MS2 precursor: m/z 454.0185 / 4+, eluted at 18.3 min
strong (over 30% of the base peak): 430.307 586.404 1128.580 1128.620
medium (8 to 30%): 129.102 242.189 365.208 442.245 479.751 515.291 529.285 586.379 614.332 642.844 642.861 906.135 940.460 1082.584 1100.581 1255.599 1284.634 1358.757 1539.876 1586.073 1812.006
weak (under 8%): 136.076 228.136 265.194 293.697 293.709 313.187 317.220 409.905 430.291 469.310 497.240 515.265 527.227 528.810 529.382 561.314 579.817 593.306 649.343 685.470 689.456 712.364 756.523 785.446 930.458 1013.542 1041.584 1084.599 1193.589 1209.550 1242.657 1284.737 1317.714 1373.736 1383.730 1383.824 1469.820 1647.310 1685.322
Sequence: AVRDMRQTVAVGVIKAV
Reliability: 99%
Mods: none
Formula: C78H141N25O22S
Monoisotopic mass: 1812.0404 Da
Share of listed intensity explained: 43%
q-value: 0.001
Annotation:
m/z 317.220: y(3) +KAV
m/z 430.307: y(4) +I
m/z 529.382: y(5) +V
m/z 265.194: y(5)^2+
m/z 586.404: y(6) +G
m/z 293.697: y(6)^2+
m/z 685.470: y(7) +V
m/z 442.245: b(4)
m/z 479.751: b(8)^2+
m/z 529.285: b(9)^2+ +V
m/z 1128.580: b(10) +A
m/z 614.332: b(11)^2+ +V
m/z 642.844: b(12)^2+ +G
m/z 1383.730: b(13) +V
m/z 1469.820: y(14)-NH3
m/z 712.364: b(6)-NH3
m/z 940.460: b(8)-H2O
m/z 228.136: internal AVG
m/z 242.189: internal IK

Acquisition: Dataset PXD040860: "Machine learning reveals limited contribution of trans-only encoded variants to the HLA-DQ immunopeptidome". Source species: Homo sapiens. Sample conditions: run type: fraction series; strain: IHW09052; material: HLA-homozygous B lymphoblastoid cells; medium: RPMI with 15% fetal bovine serum and sodium pyruvate; extract: HLA-DQ-bound peptides (SPVL3 antibody affinity eluate); fraction: RP-HPLC fraction 21. Undigested sample; no protease applied. Spectra were acquired on TripleTOF 5600.